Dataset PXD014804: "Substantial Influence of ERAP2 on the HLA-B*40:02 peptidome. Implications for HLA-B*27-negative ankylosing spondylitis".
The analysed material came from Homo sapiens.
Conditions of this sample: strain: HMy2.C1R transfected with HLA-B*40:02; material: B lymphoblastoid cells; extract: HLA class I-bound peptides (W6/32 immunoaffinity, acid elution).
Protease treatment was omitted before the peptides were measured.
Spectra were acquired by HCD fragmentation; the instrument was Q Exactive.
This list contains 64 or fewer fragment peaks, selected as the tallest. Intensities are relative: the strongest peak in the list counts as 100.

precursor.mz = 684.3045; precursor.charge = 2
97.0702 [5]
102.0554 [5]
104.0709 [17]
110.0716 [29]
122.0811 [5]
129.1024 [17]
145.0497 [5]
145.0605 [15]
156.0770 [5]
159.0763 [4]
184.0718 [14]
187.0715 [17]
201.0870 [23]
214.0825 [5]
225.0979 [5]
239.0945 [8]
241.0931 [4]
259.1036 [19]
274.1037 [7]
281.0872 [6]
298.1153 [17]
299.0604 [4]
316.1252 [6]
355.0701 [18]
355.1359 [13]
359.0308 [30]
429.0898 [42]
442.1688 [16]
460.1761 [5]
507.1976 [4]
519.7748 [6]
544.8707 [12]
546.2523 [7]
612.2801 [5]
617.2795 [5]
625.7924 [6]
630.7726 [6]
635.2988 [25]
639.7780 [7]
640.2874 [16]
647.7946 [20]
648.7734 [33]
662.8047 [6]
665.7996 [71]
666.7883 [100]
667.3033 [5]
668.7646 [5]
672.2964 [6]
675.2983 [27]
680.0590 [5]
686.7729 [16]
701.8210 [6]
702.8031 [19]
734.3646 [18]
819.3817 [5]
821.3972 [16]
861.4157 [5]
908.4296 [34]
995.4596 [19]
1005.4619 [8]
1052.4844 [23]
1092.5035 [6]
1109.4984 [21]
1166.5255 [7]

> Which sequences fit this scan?
  GSGGGGSSSVKGSSGEA, almost certain

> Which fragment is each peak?
m/z 507.1976: y6+
m/z 635.2988: y7+
m/z 734.3646: y8+
m/z 821.3972: y9+
m/z 908.4296: y10+
m/z 995.4596: y11+
m/z 1052.4844: y12+
m/z 1109.4984: y13+
m/z 1166.5255: y14+
m/z 612.2801: y15++
m/z 145.0605: b2+
m/z 259.1036: b4+
m/z 316.1252: b5+
m/z 460.1761: b7+
m/z 861.4157: b11+
m/z 1005.4619: b13+
m/z 1092.5035: b14+
m/z 639.7780: b16++
m/z 201.0870: y2-H2O+
m/z 617.2795: y7-H2O+
m/z 546.2523: y13-H2O++
m/z 184.0718: b3-H2O+
m/z 241.0931: b4-H2O+
m/z 298.1153: b5-H2O+
m/z 355.1359: b6-H2O+
m/z 442.1688: b7-H2O+
m/z 630.7726: b16-H2O++
m/z 675.2983: precursor-H2O++
m/z 274.1037: SGE internal
m/z 102.0554: imm(E)